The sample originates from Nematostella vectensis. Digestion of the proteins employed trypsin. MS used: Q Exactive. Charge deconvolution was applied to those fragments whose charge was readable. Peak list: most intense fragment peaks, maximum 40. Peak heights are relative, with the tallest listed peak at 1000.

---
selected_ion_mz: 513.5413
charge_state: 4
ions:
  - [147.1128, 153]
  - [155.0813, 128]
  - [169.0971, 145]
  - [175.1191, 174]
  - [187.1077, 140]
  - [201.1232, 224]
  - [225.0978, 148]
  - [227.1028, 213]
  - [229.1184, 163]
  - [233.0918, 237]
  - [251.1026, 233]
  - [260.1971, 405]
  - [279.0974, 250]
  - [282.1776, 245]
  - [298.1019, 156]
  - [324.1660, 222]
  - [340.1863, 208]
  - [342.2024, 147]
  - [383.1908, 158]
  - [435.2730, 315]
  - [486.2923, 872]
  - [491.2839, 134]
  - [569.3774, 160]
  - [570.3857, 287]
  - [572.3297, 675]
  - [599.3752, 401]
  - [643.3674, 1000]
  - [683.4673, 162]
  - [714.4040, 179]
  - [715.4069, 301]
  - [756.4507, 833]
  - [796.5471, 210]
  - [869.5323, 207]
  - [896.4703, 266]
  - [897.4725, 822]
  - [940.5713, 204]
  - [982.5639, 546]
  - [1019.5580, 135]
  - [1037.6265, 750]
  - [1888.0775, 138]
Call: YDVVSHVITPAIIAHFIR
ID confidence: 99%
PTMs: none
Formula: C97H151N25O24
Monoisotopic mass: 2050.1364 Da
Error: -0.1 ppm
Share of listed intensity explained: 41%
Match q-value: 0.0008
Neutral mass: 2050.136 Da
Residues whose order the peaks leave open: V3-T9, F16-I17
Explained peaks:
ion	m/z
y1+	175.12
a2+	251.10
b2+	279.10
internal VSH	324.17
y3+	435.27
y4+	572.33
y5+	643.37
y6+	756.45
y7+	869.53
y8+	940.57
y9+	1037.63
y17+	1888.08